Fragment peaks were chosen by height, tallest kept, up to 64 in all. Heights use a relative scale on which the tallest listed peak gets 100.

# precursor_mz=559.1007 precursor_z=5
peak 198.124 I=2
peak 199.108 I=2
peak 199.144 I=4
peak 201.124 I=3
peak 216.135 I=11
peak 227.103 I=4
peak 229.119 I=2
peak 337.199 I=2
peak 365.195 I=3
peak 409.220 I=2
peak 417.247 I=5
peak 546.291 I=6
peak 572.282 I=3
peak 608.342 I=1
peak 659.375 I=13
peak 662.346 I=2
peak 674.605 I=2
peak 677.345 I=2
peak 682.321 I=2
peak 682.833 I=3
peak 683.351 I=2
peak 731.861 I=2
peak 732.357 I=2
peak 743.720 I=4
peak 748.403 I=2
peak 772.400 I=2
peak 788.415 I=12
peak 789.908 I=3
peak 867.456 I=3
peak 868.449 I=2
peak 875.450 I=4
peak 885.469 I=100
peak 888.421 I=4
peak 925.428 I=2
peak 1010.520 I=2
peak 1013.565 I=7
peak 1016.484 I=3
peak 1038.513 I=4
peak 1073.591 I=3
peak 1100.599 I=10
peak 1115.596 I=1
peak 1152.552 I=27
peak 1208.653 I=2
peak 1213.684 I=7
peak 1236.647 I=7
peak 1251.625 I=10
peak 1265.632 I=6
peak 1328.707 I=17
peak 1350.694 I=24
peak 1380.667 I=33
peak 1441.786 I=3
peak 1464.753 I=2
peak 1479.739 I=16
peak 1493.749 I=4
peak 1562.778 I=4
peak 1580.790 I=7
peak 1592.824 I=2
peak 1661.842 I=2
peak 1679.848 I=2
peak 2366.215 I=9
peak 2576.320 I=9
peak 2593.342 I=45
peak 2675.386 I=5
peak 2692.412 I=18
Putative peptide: VVGGLHQRPEYNIDISKPELELER
Certainty: 99%
Other possibilities: n/a
Modified residues: none
Elemental formula: C123H199N35O39
Theoretical neutral mass: 2790.4664 Da
Error: +0.2 ppm
Share of listed intensity explained: 68%
Cleavages seen: 16 of 23
Measured neutral mass: 2790.467 Da
Residues the ladder does not order: G3-L5, Q7-E10, L22-R24
Identified fragments: 417.247 -> y3+ | 546.291 -> y4+ | 659.375 -> y5+ | 788.415 -> y6+ | 885.469 -> y7+ | 1013.565 -> y8+ | 1100.599 -> y9+ | 1213.684 -> y10+ | 1328.707 -> y11+ | 1441.786 -> y12+ | 743.720 -> y18+++ | 2366.215 -> y19+ | 2593.342 -> y22+ | 2692.412 -> y23+ | 199.144 -> b2+ | 1073.591 -> b10+ | 1236.647 -> b11+ | 1350.694 -> b12+ | 789.908 -> b14++ | 867.456 -> y7-H2O+ | 868.449 -> y7-NH3+ | 2576.320 -> y22-NH3+ | 2675.386 -> y23-NH3+ | 1208.653 -> a11+ | 198.124 -> SK-H2O internal | 199.108 -> PE-CO internal | 201.124 -> IS internal | 216.135 -> SK internal | 227.103 -> PE internal | 229.119 -> ID internal | 365.195 -> GGLH internal

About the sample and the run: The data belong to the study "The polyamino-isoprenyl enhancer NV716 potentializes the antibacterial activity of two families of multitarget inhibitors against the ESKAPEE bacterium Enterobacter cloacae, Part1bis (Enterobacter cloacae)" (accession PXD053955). Organism(s): Enterobacter cloacae. Experimental condition: strain: ATCC 23355; material: cell lysate; extract: streptavidin enrichment of click-labelled proteins. Protein digestion was performed with trypsin. Acquisition was done on Q Exactive Plus. Peaks come from MaxQuant's processed lists, in which most multiply charged fragments are given as 1+.